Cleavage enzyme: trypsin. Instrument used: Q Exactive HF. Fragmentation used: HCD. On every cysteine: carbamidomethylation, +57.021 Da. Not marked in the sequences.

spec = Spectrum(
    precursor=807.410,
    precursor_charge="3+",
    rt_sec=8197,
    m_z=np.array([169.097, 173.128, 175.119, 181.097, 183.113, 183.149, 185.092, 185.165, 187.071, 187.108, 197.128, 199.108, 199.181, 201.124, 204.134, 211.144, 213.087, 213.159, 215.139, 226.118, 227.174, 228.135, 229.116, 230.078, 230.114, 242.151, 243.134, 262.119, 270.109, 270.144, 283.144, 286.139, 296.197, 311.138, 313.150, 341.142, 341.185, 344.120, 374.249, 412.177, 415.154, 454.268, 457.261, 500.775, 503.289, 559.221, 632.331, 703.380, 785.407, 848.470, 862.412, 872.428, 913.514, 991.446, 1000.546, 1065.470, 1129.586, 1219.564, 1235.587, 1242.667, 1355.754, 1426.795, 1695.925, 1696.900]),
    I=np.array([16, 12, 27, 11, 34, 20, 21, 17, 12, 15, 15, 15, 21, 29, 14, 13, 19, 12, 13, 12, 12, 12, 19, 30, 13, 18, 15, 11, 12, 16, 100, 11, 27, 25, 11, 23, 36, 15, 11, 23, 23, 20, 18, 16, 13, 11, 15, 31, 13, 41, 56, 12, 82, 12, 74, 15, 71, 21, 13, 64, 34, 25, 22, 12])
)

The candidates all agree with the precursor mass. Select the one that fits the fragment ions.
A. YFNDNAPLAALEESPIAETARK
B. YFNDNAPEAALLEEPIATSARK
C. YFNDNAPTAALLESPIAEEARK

Pick C, YFNDNAPTAALLESPIAEEARK.

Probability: 0.99
Fragment matches: y3 374.249, y4 503.289, y5 632.331, y6 703.380, y8 913.514, y8^2 457.261, y9 1000.546, y9^2 500.775, y10 1129.586, y11 1242.667, y12 1355.754, y13 1426.795, y16 1695.925, y16^2 848.470, b2 311.138, b10 1065.470, a2 283.144, internal AP 169.097, internal PT-H2O 181.097, internal PI-CO 183.149, internal SP 185.092, internal PT 199.108, internal LL-CO 199.181, internal PI 211.144, internal LE-CO 215.139, internal LL 227.174, internal ND 230.078, internal LE 243.134, internal FN 262.119, internal APT 270.144, internal APTA 341.185, internal NDN 344.120, internal NDNA 415.154, internal PTAAL 454.268